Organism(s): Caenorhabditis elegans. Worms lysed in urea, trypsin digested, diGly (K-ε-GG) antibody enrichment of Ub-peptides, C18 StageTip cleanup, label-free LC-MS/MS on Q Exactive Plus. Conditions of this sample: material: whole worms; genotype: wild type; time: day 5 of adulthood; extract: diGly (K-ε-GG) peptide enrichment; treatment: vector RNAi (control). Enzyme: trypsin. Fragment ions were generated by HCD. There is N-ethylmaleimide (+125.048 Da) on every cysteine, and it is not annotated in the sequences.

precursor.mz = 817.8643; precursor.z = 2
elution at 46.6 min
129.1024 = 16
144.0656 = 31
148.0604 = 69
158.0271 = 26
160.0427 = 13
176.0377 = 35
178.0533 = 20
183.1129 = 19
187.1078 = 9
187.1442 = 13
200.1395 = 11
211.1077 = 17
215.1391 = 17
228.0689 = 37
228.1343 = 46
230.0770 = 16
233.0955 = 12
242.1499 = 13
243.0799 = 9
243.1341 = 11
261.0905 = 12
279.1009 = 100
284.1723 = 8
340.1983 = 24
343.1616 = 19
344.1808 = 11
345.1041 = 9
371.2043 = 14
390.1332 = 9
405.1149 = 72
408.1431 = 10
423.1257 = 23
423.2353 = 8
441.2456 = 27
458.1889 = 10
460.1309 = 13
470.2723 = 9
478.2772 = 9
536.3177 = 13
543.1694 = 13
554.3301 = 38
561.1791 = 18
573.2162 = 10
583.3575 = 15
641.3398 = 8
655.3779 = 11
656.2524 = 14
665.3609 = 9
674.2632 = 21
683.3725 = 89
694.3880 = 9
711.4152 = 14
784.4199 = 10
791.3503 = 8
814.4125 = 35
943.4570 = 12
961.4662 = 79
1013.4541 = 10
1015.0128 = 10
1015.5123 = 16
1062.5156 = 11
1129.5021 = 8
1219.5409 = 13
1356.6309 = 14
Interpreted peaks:
y1: 148.0604
y2: 279.1009
y3: 408.1431
y7: 961.4662
y8: 1062.5156
b2: 228.1343
b3: 343.1616
b4: 458.1889
b5: 573.2162
b6: 674.2632
b8: 1013.4541
b11: 1356.6309
y2-H2O: 261.0905
y3-H2O: 390.1332
y7-H2O: 943.4570
b2-NH3: 211.1077
b6-H2O: 656.2524
a2: 200.1395
internal-TLE: 344.1808
internal-NDD: 345.1041
internal-TPK(+114.04)-H2O: 423.2353
internal-TPK(+114.04): 441.2456
internal-NDDD: 460.1309
internal-PK(+114.04)TL: 554.3301
internal-PK(+114.04)TLE: 683.3725
internal-PK(+114.04)TLEM: 814.4125
Sequences that fit:
1. INDDDTPK(+114.04)TLEME - 99%
Chemical formula: C66H107N17O29S | Calculated mass: 1633.7141 Da | Precursor error: -0.1 ppm | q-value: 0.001 | Taxon: Caenorhabditis elegans | Termini: one end was not made by the enzyme